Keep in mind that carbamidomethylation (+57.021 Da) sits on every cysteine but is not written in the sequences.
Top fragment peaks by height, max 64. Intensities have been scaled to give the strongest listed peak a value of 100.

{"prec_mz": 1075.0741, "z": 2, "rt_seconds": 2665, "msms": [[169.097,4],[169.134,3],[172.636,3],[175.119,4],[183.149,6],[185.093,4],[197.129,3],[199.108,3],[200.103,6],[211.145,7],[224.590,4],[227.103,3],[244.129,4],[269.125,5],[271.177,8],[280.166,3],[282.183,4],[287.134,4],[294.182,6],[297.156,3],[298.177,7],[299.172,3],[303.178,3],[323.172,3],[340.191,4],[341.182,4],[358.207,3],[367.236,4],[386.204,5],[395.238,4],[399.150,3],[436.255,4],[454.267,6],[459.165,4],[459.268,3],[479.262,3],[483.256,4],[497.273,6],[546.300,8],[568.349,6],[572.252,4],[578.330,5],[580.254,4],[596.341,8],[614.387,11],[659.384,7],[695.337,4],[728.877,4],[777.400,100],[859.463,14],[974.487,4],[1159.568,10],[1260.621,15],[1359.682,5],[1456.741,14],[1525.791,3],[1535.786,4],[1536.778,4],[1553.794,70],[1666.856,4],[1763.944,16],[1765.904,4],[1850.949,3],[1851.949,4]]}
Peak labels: [(777.40, "y15²⁺"), (1553.79, "y15"), (1763.94, "y17"), (1260.62, "y12"), (859.46, "y8"), (1456.74, "y14"), (1159.57, "y11"), (271.18, "a4"), (596.34, "b7"), (546.30, "y5"), (659.38, "y6"), (298.18, "int. SPL"), (211.15, "int. PL"), (200.10, "b3"), (294.18, "int. PPV"), (568.35, "a7"), (183.15, "int. PL-CO"), (386.20, "b5"), (1359.68, "y13"), (269.13, "int. TGQ-H2O"), (578.33, "b7-H2O"), (244.13, "int. GVS"), (341.18, "int. GVSP"), (1851.95, "y18 13C"), (287.13, "int. TGQ"), (175.12, "y1"), (185.09, "int. SP"), (1536.78, "y15-NH3"), (728.88, "y14²⁺"), (483.26, "b6"), (1535.79, "y15-H2O"), (974.49, "y9"), (299.17, "b4"), (358.21, "a5"), (169.13, "int. PV-CO"), (197.13, "int. PV"), (459.27, "y4"), (280.17, "int. SPL-H2O"), (1850.95, "y18"), (303.18, "y2")]
Candidate: AAGVSPLPPVTGQDAEISGVQR (confidence 99%)
Formula: C92H153N27O32
Calculated monoisotopic mass: 2148.1175 Da
Mass error: +7.5 ppm
Observed mass: 2148.134 Da
Order taken from the database: A1-G3, G12-Q13, A15-E16, G19-V20

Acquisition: The sample was taken from Streptomyces peucetius subsp. caesius. Cleavage enzyme: trypsin. Mass spectrometer Q Exactive HF, fragmentation HCD.